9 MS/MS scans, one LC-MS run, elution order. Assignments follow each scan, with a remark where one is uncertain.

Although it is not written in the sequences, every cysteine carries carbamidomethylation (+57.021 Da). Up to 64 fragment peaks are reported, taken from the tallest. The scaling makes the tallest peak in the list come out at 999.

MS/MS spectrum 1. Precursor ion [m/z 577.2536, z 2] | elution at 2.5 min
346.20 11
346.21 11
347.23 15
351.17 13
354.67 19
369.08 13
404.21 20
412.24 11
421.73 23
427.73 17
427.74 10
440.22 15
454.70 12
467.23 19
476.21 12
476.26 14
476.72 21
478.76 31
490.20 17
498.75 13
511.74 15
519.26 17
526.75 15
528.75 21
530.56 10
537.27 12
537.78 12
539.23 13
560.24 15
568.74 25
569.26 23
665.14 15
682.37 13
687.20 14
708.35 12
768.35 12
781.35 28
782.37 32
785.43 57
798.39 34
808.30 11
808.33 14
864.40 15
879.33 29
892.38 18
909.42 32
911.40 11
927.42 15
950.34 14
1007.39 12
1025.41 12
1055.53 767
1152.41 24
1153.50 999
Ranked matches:
  SNS[Phospho]PRGEAQK, 85%
Molecular formula: C42H73N16O20P
Intensity explained: 47%
Cleavages seen: 5 of 9
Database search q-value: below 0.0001
Protein match: Msx2-interacting protein (SPEN, Q96T58)
Organism: Homo sapiens
Ion assignments:
346.20 11 ?
346.21 11 y3
347.23 15 ?
351.17 13 ?
354.67 19 ?
369.08 13 b3
404.21 20 ?
412.24 11 ?
421.73 23 ?
427.73 17 y8-H3PO4++
427.74 10 ?
440.22 15 ?
454.70 12 ?
467.23 19 ?
476.21 12 ?
476.26 14 ?
476.72 21 y8++
478.76 31 ?
490.20 17 ?
498.75 13 ?
511.74 15 ?
519.26 17 ?
526.75 15 ?
528.75 21 ?
530.56 10 ?
537.27 12 ?
537.78 12 ?
539.23 13 ?
560.24 15 ?
568.74 25 parent-NH3++
569.26 23 ?
665.14 15 ?
682.37 13 ?
687.20 14 ?
708.35 12 ?
768.35 12 ?
781.35 28 b8-H3PO4
782.37 32 ?
785.43 57 y7
798.39 34 ?
808.30 11 b7
808.33 14 ?
864.40 15 ?
879.33 29 b8
892.38 18 ?
909.42 32 b9-H3PO4
911.40 11 ?
927.42 15 ?
950.34 14 ?
1007.39 12 b9
1025.41 12 ?
1055.53 767 ?
1152.41 24 ?
1153.50 999 parent

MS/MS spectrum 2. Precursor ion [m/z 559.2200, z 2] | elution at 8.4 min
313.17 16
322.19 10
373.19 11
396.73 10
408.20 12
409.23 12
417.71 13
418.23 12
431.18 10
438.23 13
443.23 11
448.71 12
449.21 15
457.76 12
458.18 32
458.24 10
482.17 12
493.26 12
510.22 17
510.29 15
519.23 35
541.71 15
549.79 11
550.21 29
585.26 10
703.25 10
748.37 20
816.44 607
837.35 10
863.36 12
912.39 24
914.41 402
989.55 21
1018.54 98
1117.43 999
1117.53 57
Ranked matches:
  [Gln->pyro-Glu]-QREESY[Phospho]SR, 40%
  [Gln->pyro-Glu]-QREESYS[Phospho]R, 10%
  [Gln->pyro-Glu]-QREES[Phospho]YSR, 10%
These differ only in where the modification sits.
Ion assignments, assuming the first:
313.17 16 ?
322.19 10 ?
373.19 11 ?
396.73 10 ?
408.20 12 ?
409.23 12 ?
417.71 13 ?
418.23 12 ?
431.18 10 ?
438.23 13 ?
443.23 11 ?
448.71 12 ?
449.21 15 ?
457.76 12 ?
458.18 32 ?
458.24 10 ?
482.17 12 ?
493.26 12 ?
510.22 17 parent-H3PO4++
510.29 15 ?
519.23 35 ?
541.71 15 ?
549.79 11 ?
550.21 29 parent-H2O++
585.26 10 ?
703.25 10 y5-H2O
748.37 20 ?
816.44 607 ?
837.35 10 ?
863.36 12 ?
912.39 24 ?
914.41 402 ?
989.55 21 ?
1018.54 98 ?
1117.43 999 parent
1117.53 57 ?

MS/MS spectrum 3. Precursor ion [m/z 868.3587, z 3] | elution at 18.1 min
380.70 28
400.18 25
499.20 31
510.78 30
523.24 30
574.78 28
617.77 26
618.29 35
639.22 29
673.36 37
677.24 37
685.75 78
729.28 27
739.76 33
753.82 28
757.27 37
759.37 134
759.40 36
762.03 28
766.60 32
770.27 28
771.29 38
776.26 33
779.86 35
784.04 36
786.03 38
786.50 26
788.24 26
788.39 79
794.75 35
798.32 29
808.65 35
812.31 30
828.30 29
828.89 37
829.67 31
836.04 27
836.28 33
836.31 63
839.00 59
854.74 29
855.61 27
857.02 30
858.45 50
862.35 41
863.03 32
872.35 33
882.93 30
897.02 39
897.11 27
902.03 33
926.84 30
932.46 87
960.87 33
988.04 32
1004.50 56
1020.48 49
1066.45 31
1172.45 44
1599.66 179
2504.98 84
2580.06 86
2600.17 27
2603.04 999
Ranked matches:
  QRASQDTEDEES[Phospho]GASGSDSGGSPLR, 25%
  QRAS[Phospho]QDTEDEESGASGSDSGGSPLR, 20%
  QRASQDT[Phospho]EDEESGASGSDSGGSPLR, 10%
  QRASQDTEDEESGAS[Phospho]GSDSGGSPLR, 5%
These differ only in where the modification sits.
Ion assignments, assuming the first:
380.70 28 ?
400.18 25 ?
499.20 31 ?
510.78 30 ?
523.24 30 ?
574.78 28 ?
617.77 26 ?
618.29 35 ?
639.22 29 ?
673.36 37 y7
677.24 37 ?
685.75 78 ?
729.28 27 ?
739.76 33 ?
753.82 28 ?
757.27 37 b13++
759.37 134 ?
759.40 36 ?
762.03 28 ?
766.60 32 ?
770.27 28 ?
771.29 38 ?
776.26 33 ?
779.86 35 ?
784.04 36 ?
786.03 38 ?
786.50 26 ?
788.24 26 ?
788.39 79 y8
794.75 35 ?
798.32 29 ?
808.65 35 ?
812.31 30 ?
828.30 29 ?
828.89 37 ?
829.67 31 ?
836.04 27 ?
836.28 33 ?
836.31 63 b15++
839.00 59 ?
854.74 29 ?
855.61 27 ?
857.02 30 ?
858.45 50 ?
862.35 41 parent-H2O+++
863.03 32 ?
872.35 33 ?
882.93 30 ?
897.02 39 ?
897.11 27 ?
902.03 33 ?
926.84 30 ?
932.46 87 ?
960.87 33 ?
988.04 32 ?
1004.50 56 ?
1020.48 49 ?
1066.45 31 ?
1172.45 44 ?
1599.66 179 ?
2504.98 84 ?
2580.06 86 ?
2600.17 27 ?
2603.04 999 parent

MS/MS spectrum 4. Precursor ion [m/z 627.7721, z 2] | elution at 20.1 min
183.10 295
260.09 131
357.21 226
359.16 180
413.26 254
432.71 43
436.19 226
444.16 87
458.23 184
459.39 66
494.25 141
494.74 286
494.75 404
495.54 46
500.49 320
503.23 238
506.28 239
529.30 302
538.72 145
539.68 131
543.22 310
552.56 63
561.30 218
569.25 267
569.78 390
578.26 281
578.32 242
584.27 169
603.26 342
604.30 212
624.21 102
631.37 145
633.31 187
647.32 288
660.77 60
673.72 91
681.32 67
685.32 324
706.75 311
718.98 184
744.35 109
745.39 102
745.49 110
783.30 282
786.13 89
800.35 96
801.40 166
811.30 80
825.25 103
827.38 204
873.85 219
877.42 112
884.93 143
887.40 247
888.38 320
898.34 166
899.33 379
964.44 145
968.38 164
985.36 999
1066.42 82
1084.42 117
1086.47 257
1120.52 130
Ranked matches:
  GLVSDGTS[Phospho]PGER, 80%
  GLVSDGT[Phospho]SPGER, 10%
These differ only in where the modification sits.
Protein match: SH2B adapter protein 1 (SH2B1, Q9NRF2)
Organism: Homo sapiens
Ion assignments, assuming the first:
183.10 295 ?
260.09 131 ?
357.21 226 b4
359.16 180 internal-VSDG
413.26 254 ?
432.71 43 ?
436.19 226 ?
444.16 87 ?
458.23 184 y4
459.39 66 ?
494.25 141 ?
494.74 286 ?
494.75 404 ?
495.54 46 ?
500.49 320 ?
503.23 238 ?
506.28 239 ?
529.30 302 ?
538.72 145 ?
539.68 131 ?
543.22 310 ?
552.56 63 ?
561.30 218 ?
569.25 267 ?
569.78 390 ?
578.26 281 ?
578.32 242 ?
584.27 169 ?
603.26 342 ?
604.30 212 ?
624.21 102 ?
631.37 145 ?
633.31 187 ?
647.32 288 ?
660.77 60 ?
673.72 91 ?
681.32 67 ?
685.32 324 y7-H3PO4
706.75 311 ?
718.98 184 ?
744.35 109 ?
745.39 102 ?
745.49 110 ?
783.30 282 y7
786.13 89 ?
800.35 96 y8-H3PO4
801.40 166 ?
811.30 80 ?
825.25 103 ?
827.38 204 ?
873.85 219 ?
877.42 112 ?
884.93 143 ?
887.40 247 y9-H3PO4
888.38 320 ?
898.34 166 y8
899.33 379 ?
964.44 145 ?
968.38 164 ?
985.36 999 y9
1066.42 82 y10-H2O
1084.42 117 y10
1086.47 257 ?
1120.52 130 ?

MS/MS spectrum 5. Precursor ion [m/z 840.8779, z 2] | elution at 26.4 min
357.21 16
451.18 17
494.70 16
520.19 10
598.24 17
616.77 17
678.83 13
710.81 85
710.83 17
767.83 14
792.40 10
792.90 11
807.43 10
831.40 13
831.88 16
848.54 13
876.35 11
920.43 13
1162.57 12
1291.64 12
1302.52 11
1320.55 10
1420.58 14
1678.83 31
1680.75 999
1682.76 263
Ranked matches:
  LFTSDLQDKNEY[Phospho]K, 90%
Molecular formula: C71H110N17O28P
Intensity explained: 72%
Cleavages seen: 7 of 12
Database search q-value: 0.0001
Protein match: Nucleoporin Nup37 (NUP37, Q8NFH4)
Organism: Homo sapiens
Ion assignments:
357.21 16 ?
451.18 17 ?
494.70 16 ?
520.19 10 ?
598.24 17 ?
616.77 17 y9++
678.83 13 ?
710.81 85 y11++
710.83 17 ?
767.83 14 b12++
792.40 10 ?
792.90 11 ?
807.43 10 ?
831.40 13 ?
831.88 16 parent-H2O++
848.54 13 ?
876.35 11 y6
920.43 13 b8
1162.57 12 b10
1291.64 12 b11
1302.52 11 y10-NH3
1320.55 10 ?
1420.58 14 y11
1678.83 31 ?
1680.75 999 parent
1682.76 263 ?

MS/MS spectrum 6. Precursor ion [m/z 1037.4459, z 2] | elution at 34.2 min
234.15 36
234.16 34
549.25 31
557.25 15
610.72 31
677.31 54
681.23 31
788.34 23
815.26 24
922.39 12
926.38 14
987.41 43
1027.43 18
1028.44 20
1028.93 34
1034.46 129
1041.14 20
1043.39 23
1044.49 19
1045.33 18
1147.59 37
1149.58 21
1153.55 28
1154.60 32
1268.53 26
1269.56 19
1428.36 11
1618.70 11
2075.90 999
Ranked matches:
  [Gln->pyro-Glu]-QDTKY[Phospho]DLILDEQAEDSK, 90%
Molecular formula: C85H133N20O38P
Intensity explained: 22%
Cleavages seen: 6 of 16
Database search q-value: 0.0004
Protein match: Peptidyl-prolyl cis-trans isomerase-like 4 (PPIL4, Q8WUA2)
Organism: Homo sapiens
Ion assignments:
234.15 36 y2
234.16 34 ?
549.25 31 y5
557.25 15 ?
610.72 31 ?
677.31 54 y6
681.23 31 b5-H2O
788.34 23 y7-H2O
815.26 24 ?
922.39 12 ?
926.38 14 ?
987.41 43 ?
1027.43 18 ?
1028.44 20 parent-H2O++
1028.93 34 parent-NH3++
1034.46 129 y9
1041.14 20 ?
1043.39 23 ?
1044.49 19 ?
1045.33 18 ?
1147.59 37 ?
1149.58 21 ?
1153.55 28 ?
1154.60 32 ?
1268.53 26 b10
1269.56 19 ?
1428.36 11 ?
1618.70 11 y13
2075.90 999 ?

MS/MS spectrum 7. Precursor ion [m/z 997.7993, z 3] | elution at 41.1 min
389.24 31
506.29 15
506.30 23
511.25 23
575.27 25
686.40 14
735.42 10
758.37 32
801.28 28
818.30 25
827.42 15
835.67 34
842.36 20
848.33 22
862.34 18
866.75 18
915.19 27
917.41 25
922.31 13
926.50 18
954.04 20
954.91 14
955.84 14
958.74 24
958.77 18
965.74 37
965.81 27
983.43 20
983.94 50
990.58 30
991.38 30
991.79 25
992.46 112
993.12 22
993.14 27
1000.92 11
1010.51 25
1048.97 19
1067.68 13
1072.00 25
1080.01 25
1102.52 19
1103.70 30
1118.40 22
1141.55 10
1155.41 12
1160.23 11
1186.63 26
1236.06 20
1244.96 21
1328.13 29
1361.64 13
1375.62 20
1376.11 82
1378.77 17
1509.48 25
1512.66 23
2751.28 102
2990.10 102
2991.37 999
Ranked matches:
  QLPALDGSLMGPES[Phospho]PPAQEEEAPVSPHK, 60%
Ion assignments:
389.24 31 ?
506.29 15 b5-NH3
506.30 23 ?
511.25 23 ?
575.27 25 ?
686.40 14 ?
735.42 10 y7
758.37 32 y14++
801.28 28 ?
818.30 25 ?
827.42 15 ?
835.67 34 ?
842.36 20 ?
848.33 22 ?
862.34 18 ?
866.75 18 ?
915.19 27 ?
917.41 25 y26+++
922.31 13 ?
926.50 18 ?
954.04 20 ?
954.91 14 y17++
955.84 14 ?
958.74 24 ?
958.77 18 ?
965.74 37 ?
965.81 27 ?
983.43 20 y18++
983.94 50 ?
990.58 30 ?
991.38 30 ?
991.79 25 parent-H2O+++
992.46 112 ?
993.12 22 ?
993.14 27 ?
1000.92 11 ?
1010.51 25 ?
1048.97 19 y19++
1067.68 13 ?
1072.00 25 ?
1080.01 25 ?
1102.52 19 ?
1103.70 30 ?
1118.40 22 ?
1141.55 10 ?
1155.41 12 ?
1160.23 11 ?
1186.63 26 ?
1236.06 20 ?
1244.96 21 ?
1328.13 29 ?
1361.64 13 ?
1375.62 20 y26++
1376.11 82 ?
1378.77 17 ?
1509.48 25 ?
1512.66 23 ?
2751.28 102 ?
2990.10 102 ?
2991.37 999 parent

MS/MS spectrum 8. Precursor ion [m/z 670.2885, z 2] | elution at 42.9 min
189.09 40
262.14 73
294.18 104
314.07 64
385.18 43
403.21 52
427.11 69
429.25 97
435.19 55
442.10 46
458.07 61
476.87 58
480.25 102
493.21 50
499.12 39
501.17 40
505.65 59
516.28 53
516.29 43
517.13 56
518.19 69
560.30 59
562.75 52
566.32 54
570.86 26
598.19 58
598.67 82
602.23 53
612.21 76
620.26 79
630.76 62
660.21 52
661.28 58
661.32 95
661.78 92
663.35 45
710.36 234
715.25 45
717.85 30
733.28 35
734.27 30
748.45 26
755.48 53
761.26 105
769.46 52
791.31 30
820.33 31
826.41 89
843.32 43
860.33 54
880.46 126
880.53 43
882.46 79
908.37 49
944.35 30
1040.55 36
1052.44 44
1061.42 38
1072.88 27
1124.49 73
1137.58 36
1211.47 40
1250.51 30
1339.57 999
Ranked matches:
  TDY[Phospho]GLMVFADK, 98%
Molecular formula: C57H87N12O21PS
Intensity explained: 44%
Cleavages seen: 6 of 10
Protein match: General transcription and DNA repair factor IIH helicase subunit XPD (ERCC2, P18074)
Organism: Homo sapiens
Ion assignments:
189.09 40 a2
262.14 73 y2
294.18 104 ?
314.07 64 ?
385.18 43 ?
403.21 52 ?
427.11 69 ?
429.25 97 ?
435.19 55 ?
442.10 46 b3-H2O
458.07 61 ?
476.87 58 ?
480.25 102 y4
493.21 50 ?
499.12 39 b4-H2O
501.17 40 ?
505.65 59 ?
516.28 53 ?
516.29 43 ?
517.13 56 b4
518.19 69 ?
560.30 59 ?
562.75 52 ?
566.32 54 ?
570.86 26 ?
598.19 58 ?
598.67 82 ?
602.23 53 ?
612.21 76 b5-H2O
620.26 79 ?
630.76 62 ?
660.21 52 ?
661.28 58 parent-H2O++
661.32 95 ?
661.78 92 parent-NH3++
663.35 45 ?
710.36 234 y6
715.25 45 ?
717.85 30 ?
733.28 35 ?
734.27 30 ?
748.45 26 ?
755.48 53 ?
761.26 105 b6
769.46 52 ?
791.31 30 ?
820.33 31 ?
826.41 89 ?
843.32 43 ?
860.33 54 b7
880.46 126 y8
880.53 43 ?
882.46 79 ?
908.37 49 ?
944.35 30 ?
1040.55 36 ?
1052.44 44 ?
1061.42 38 ?
1072.88 27 ?
1124.49 73 ?
1137.58 36 ?
1211.47 40 ?
1250.51 30 ?
1339.57 999 parent

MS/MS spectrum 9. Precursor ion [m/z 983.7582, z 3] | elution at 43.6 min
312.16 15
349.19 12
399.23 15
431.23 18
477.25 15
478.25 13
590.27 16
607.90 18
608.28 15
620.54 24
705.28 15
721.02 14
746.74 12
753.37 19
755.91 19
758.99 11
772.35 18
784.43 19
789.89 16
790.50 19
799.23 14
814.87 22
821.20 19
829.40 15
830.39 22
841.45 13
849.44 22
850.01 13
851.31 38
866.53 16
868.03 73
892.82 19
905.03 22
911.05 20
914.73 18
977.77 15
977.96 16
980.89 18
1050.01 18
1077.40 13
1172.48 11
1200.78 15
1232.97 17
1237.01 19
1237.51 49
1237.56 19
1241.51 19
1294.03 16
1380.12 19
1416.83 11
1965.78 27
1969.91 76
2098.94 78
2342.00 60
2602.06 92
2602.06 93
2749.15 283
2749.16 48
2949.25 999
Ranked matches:
  SIFEMY[Phospho]EPSELESSHLTDQDNEIR, 90%
Molecular formula: C122H186N31O50PS
Intensity explained: 68%
Cleavages seen: 8 of 23
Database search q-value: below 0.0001
Protein match: Transcription elongation factor SPT6 (SUPT6H, Q7KZ85)
Organism: Homo sapiens
Ion assignments:
312.16 15 ?
349.19 12 ?
399.23 15 ?
431.23 18 ?
477.25 15 ?
478.25 13 ?
590.27 16 b5-H2O
607.90 18 ?
608.28 15 b5
620.54 24 ?
705.28 15 ?
721.02 14 ?
746.74 12 ?
753.37 19 ?
755.91 19 ?
758.99 11 ?
772.35 18 y13++
784.43 19 ?
789.89 16 ?
790.50 19 ?
799.23 14 ?
814.87 22 ?
821.20 19 ?
829.40 15 ?
830.39 22 ?
841.45 13 ?
849.44 22 ?
850.01 13 ?
851.31 38 b6
866.53 16 ?
868.03 73 y21+++
892.82 19 ?
905.03 22 ?
911.05 20 ?
914.73 18 ?
977.77 15 parent-H2O+++
977.96 16 ?
980.89 18 ?
1050.01 18 ?
1077.40 13 b8
1172.48 11 ?
1200.78 15 ?
1232.97 17 ?
1237.01 19 y20++
1237.51 49 y20++ isotope
1237.56 19 ?
1241.51 19 ?
1294.03 16 ?
1380.12 19 ?
1416.83 11 ?
1965.78 27 ?
1969.91 76 y17
2098.94 78 y18
2342.00 60 y19
2602.06 92 ?
2602.06 93 y21
2749.15 283 y22
2749.16 48 ?
2949.25 999 parent

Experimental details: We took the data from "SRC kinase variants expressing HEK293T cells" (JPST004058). organism=Homo sapiens. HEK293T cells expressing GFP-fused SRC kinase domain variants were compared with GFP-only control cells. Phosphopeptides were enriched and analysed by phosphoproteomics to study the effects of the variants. Experimental condition: strain: HEK293T; material: cell lysate; extract: TiO2 phosphopeptide enrichment. The peptides come from proteins digested with trypsin.